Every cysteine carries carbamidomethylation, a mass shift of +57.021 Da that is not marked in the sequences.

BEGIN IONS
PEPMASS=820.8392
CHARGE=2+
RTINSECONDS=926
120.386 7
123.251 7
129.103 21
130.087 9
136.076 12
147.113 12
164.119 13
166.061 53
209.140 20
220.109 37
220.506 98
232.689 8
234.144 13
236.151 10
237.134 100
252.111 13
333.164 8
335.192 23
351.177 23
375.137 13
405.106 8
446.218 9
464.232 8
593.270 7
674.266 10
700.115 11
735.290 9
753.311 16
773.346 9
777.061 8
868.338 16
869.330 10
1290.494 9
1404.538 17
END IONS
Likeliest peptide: VHNYCVDCEETSK
Chance of being right: 0.99
Formula: C66H101N19O26S2 | Theoretical neutral mass: 1639.6607 Da | Mass error: +1.9 ppm | Matched intensity: 54% | Measured neutral mass: 1639.664 Da
Identified fragments: 237.134 -> b2, 351.177 -> b3, 335.192 -> y3, 129.103 -> y1-H2O, 209.140 -> a2, 1404.538 -> y11, 868.338 -> y7, 753.311 -> y6, 234.144 -> y2, 252.111 -> internal HN, 136.076 -> Imm-Y, 147.113 -> y1, 674.266 -> b5, 735.290 -> y6-H2O, 1290.494 -> y10, 130.087 -> y1-NH3, 464.232 -> y4, 333.164 -> b3-H2O, 405.106 -> internal DCE

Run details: Digested with trypsin. The peptide ions were fragmented by HCD; the mass spectrometer was Q Exactive HF.